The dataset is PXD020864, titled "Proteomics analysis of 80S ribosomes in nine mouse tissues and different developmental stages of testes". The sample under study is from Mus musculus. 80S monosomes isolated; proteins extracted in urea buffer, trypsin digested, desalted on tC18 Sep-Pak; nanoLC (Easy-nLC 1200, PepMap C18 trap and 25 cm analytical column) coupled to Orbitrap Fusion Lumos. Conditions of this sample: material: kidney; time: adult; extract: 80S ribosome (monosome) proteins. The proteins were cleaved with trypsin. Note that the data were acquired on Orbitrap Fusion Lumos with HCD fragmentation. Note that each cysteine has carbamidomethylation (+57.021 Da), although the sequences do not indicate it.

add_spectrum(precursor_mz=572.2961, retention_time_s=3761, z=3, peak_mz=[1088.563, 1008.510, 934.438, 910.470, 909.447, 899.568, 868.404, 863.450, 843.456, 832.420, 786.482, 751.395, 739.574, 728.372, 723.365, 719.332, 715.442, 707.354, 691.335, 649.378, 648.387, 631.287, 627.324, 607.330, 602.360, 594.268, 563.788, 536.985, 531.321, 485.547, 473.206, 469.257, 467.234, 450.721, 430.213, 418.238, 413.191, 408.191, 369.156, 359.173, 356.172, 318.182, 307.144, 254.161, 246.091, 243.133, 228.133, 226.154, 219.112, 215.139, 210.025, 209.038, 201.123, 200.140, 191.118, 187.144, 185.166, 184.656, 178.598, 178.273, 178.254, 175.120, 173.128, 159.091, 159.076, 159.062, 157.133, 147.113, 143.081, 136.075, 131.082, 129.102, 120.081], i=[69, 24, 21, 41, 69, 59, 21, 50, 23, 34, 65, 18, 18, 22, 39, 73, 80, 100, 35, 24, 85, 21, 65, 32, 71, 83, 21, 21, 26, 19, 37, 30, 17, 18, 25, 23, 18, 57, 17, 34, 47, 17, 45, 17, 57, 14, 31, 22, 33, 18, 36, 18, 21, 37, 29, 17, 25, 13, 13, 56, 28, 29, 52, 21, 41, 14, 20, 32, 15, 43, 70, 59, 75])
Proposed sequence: SAFAHLPQGVLWTCK - 99%
Modifications: only the fixed ones
Calculated monoisotopic mass: 1713.8661 Da
Share of listed intensity explained: 35%
Bonds covered: 9 of 14
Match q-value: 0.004
Neutral mass: 1713.866 Da
Termini: one end was not made by the enzyme
Stretches of unproven order: S1-A2, F3-L6, P7-Q8
Ions assigned: 120.081 (Imm-F) | 129.102 (y1-H2O) | 131.082 (a2) | 147.113 (y1) | 159.076 (b2) | 159.091 (Imm-W) | 307.144 (y2) | 356.172 (int(FAH)) | 359.173 (b4-H2O) | 408.191 (y3) | 469.257 (int(FAHL)) | 594.268 (y4) | 627.324 (b6) | 707.354 (y5) | 863.450 (y7) | 909.447 (b9) | 1088.563 (y9)